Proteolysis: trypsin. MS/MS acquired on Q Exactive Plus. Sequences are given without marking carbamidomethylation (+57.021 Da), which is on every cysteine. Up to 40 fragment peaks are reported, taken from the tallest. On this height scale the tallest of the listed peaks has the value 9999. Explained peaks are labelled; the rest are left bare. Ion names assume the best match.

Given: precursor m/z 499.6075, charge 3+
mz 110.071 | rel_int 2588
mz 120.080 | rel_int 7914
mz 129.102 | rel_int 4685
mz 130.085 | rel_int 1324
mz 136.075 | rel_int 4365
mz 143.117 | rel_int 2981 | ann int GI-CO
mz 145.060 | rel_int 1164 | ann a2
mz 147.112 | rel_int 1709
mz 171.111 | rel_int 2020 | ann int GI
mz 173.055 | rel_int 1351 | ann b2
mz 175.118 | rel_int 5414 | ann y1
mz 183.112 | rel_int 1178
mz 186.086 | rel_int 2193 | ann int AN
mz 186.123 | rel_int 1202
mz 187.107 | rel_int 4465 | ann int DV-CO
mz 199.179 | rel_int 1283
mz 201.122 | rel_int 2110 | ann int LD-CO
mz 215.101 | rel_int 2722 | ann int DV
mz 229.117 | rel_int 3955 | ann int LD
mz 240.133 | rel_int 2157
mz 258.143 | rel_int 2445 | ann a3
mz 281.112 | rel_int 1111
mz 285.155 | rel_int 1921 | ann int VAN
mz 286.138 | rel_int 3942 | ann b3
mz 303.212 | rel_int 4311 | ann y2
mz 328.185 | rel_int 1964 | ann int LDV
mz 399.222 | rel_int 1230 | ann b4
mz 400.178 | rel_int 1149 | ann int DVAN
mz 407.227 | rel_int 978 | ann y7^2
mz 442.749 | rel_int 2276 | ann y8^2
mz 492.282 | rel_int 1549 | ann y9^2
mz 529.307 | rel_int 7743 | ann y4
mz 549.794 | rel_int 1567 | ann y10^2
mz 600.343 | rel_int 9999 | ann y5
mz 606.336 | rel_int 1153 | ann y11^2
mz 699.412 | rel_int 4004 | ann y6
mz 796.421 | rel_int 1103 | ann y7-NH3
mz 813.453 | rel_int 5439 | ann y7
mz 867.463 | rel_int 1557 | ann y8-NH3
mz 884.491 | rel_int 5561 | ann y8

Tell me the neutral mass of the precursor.
1495.801 Da, where the mass equals 3 times (m/z − 1.00728).

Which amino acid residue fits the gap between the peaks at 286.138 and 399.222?
With a residue mass of 113.084, leucine or isoleucine (L/I) matches the gap of 113.084.

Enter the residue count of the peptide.
14 residues long.

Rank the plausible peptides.
* DGILDVANVAPEKR [99%]

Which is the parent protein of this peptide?
Amino acid transporter transmembrane domain-containing protein (PHATRDRAFT_50146, B7GD40), residues 482 to 495.

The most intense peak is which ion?
Peak m/z 600.343 -> y5: the last 5 residues (APEKR), charge 1+.

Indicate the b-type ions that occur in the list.
b2, b3 and b4.

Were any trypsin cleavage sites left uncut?
1 skipped, after K13.